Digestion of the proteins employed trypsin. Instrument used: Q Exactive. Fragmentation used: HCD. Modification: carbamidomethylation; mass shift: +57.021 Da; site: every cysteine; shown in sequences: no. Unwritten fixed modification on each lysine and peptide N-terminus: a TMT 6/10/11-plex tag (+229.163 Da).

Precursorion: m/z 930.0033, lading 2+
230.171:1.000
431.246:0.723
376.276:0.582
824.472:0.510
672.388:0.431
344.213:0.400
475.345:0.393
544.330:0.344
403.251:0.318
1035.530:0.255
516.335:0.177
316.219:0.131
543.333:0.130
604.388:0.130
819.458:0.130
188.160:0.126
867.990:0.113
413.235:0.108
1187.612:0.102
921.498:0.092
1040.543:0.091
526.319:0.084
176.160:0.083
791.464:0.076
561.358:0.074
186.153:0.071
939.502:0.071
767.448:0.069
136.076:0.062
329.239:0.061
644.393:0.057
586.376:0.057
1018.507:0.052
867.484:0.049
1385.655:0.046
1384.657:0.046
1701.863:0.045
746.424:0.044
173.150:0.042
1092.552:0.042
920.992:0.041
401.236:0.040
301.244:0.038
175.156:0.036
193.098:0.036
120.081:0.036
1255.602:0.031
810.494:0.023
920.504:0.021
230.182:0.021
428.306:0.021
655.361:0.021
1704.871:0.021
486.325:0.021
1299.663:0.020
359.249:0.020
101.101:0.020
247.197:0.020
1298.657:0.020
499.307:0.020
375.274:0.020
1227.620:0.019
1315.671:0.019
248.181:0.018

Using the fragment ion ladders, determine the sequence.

The 2+ precursor at m/z 930.0033 corresponds to a neutral mass of 1857.992 Da.

Here is the y series, read from the C-terminus and starting from water plus a proton (19.018):
y1 376.276: +357.258 = K(+229.16)
y2 475.345: +99.069 = V
y3 604.388: +129.043 = E
y4 767.448: +163.060 = Y
y5 824.472: +57.024 = G
y6 939.502: +115.030 = D
y7 1040.543: +101.041 = T
y8 1187.612: +147.069 = F
y9 1315.671: +128.059 = Q
MH+ exceeds the last y ion by 543.33, corresponding to residues not identified by this step

The b ions, taken from the N-terminus, build up from a proton (1.007):
b1 344.213: +343.206 = N with the terminal +229.16
b2 431.246: +87.033 = S
b3 544.330: +113.084 = L/I
b4 672.388: +128.058 = Q
b5 819.458: +147.070 = F
b6 920.504: +101.046 = T
b7 1035.530: +115.026 = D
b8 1092.552: +57.022 = G
b10 1384.657: +292.105 = a gap that could be E + Y
From the last b ion to the whole peptide (MH+ - H2O): 456.33 = a gap that could be K(+229.16) + V

Spectrum assigned to NSIQFTDGYEVK (calc. 1857.988 Da). Caveat: nothing in these steps tells L from I.

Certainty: 99%
Explained peaks:
- 120.08: imm(F)
- 136.08: imm(Y)
- 230.17: cleaved tag
- 316.22: a1
- 344.21: b1
- 359.25: y1-NH3
- 376.28: y1
- 403.25: a2
- 413.24: b2-H2O
- 431.25: b2
- 475.35: y2
- 516.34: a3
- 526.32: b3-H2O
- 544.33: b3
- 586.38: y3-H2O
- 604.39: y3
- 644.39: a4
- 655.36: b4-NH3
- 672.39: b4
- 767.45: y4
- 791.46: a5
- 819.46: b5
- 824.47: y5
- 920.50: b6
- 920.99: prec-H2O 2+
- 939.50: y6
- 1018.51: b7-NH3
- 1035.53: b7
- 1040.54: y7
- 1092.55: b8
- 1187.61: y8
- 1298.66: y9-NH3
- 1299.66: y9-NH3 isotope
- 1315.67: y9
- 1384.66: b10
- 1385.66: b10 isotope